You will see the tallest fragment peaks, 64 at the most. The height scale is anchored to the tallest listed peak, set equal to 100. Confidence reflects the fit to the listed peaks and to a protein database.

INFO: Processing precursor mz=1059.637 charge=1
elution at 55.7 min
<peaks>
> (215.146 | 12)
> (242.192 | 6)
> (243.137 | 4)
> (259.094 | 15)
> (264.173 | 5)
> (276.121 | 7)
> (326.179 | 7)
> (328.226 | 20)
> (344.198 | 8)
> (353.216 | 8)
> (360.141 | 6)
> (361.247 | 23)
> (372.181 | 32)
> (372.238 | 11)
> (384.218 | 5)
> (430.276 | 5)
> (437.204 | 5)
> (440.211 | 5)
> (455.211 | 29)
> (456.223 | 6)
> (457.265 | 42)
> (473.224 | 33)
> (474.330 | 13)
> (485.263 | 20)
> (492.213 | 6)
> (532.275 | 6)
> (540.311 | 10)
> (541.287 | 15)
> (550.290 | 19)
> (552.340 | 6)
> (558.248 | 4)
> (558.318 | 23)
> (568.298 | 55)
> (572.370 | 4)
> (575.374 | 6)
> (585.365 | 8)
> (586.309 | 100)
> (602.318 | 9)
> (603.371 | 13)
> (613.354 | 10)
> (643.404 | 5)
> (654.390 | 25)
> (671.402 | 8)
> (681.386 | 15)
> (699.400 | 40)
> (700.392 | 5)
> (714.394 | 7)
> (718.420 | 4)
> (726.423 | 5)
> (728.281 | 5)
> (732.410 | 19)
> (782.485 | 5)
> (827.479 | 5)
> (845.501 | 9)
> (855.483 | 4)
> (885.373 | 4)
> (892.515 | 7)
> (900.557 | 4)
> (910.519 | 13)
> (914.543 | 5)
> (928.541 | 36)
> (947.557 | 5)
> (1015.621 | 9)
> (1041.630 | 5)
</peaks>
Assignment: TLIEELKTL (confidence 0.99)
Modified residues: none
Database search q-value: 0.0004
Protein's organism: Homo sapiens
Measured neutral mass: 1058.630 Da
Assigned peaks:
- 361.247: y3
- 474.330: y4
- 603.371: y5
- 732.410: y6
- 845.501: y7
- 215.146: b2
- 328.226: b3
- 457.265: b4
- 586.309: b5
- 699.400: b6
- 827.479: b7
- 928.541: b8
- 585.365: y5-H2O
- 714.394: y6-H2O
- 568.298: b5-H2O
- 681.386: b6-H2O
- 910.519: b8-H2O
- 558.318: a5
- 671.402: a6
- 1041.630: precursor-H2O
- 242.192: int(LK)
- 243.137: int(IE)
- 259.094: int(EE)
- 372.181: int(IEE)
- 485.263: int(LIEE)
- 700.392: b6 M+1

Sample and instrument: In terms of species, the sample is from Homo sapiens. No enzymatic digestion preceded the measurement of these peptides. Measurements were performed with timsTOF SCP as the instrument.